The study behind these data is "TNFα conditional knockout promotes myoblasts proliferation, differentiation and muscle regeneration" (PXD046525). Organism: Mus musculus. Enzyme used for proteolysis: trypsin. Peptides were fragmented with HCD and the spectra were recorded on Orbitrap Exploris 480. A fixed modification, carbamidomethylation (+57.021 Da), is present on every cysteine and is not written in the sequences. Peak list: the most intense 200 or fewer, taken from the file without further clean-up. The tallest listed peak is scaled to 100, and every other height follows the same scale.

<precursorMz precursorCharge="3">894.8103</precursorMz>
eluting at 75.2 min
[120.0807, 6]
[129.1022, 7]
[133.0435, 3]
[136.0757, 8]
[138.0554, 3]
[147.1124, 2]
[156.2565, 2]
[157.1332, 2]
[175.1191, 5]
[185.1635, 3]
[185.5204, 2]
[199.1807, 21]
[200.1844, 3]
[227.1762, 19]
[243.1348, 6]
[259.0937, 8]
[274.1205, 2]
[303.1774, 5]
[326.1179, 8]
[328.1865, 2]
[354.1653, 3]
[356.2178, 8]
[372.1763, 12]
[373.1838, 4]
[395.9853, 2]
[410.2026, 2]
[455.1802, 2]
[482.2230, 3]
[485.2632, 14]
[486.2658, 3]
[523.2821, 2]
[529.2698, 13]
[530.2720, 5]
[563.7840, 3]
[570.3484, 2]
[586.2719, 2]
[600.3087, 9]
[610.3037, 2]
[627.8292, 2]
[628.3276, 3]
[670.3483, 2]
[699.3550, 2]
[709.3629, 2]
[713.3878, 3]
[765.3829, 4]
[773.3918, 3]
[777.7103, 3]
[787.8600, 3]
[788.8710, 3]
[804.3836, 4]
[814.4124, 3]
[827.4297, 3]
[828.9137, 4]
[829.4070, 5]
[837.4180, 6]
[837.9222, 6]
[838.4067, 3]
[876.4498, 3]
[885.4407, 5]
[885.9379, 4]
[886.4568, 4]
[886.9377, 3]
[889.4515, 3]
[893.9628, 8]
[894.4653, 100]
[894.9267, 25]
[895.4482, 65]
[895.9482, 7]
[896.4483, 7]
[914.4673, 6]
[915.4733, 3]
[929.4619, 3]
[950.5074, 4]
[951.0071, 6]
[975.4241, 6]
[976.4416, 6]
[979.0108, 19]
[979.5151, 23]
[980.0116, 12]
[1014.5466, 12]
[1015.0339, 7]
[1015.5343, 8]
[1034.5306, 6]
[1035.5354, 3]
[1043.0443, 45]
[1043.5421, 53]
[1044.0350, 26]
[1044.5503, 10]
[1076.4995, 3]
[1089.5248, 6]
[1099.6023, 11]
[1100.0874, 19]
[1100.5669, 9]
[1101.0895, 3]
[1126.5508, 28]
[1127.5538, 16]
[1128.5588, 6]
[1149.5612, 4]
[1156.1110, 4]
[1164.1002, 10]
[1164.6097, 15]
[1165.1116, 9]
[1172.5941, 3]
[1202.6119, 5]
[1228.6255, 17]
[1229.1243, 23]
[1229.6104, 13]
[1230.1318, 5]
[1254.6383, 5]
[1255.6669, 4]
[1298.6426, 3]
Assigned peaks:
y1	175.1191
y2	303.1774
y4	529.2698
y5	600.3087
y6	713.3878
y7	827.4297
y8	914.4673
y10	1126.5508
y10++	563.7840
y11	1254.6383
y11++	627.8292
y12++	709.3629
y13++	773.3918
y14++	837.4180
y16++	950.5074
y17++	979.0108
y18++	1014.5466
y19++	1043.0443
y20++	1099.6023
y21++	1164.1002
y22++	1228.6255
b2	227.1762
b3	356.2178
b4	485.2632
y14-NH3++	828.9137
y15-NH3++	885.4407
y19-NH3++	1034.5306
b16-NH3++	876.4498
a2	199.1807
internal-LE	243.1348
internal-EE	259.0937
internal-LEE-H2O	354.1653
internal-LEE	372.1763
immonium Y	136.0757
a2 isotope	200.1844
b4 isotope	486.2658
y4 isotope	530.2720
y11++ isotope	628.3276
y14++ isotope	837.9222
y15-NH3++ isotope	885.9379
y8 isotope	915.4733
y16++ isotope	951.0071
y17++ isotope	979.5151
y17++ 2nd isotope	980.0116
y19++ isotope	1043.5421
y19++ 2nd isotope	1044.0350
y10 isotope	1127.5538
y10 2nd isotope	1128.5588
y21++ isotope	1164.6097
y21++ 2nd isotope	1165.1116
y22++ isotope	1229.1243
Call: LLEELGAGLIQQYKPDSNIAPEQR (99%)
Theoretical neutral mass: 2681.4024 Da; Precursor error: +2.5 ppm; Share of listed intensity explained: 55%; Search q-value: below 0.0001; From protein: HEAT repeat-containing protein 6 (Heatr6, Q6P1G0)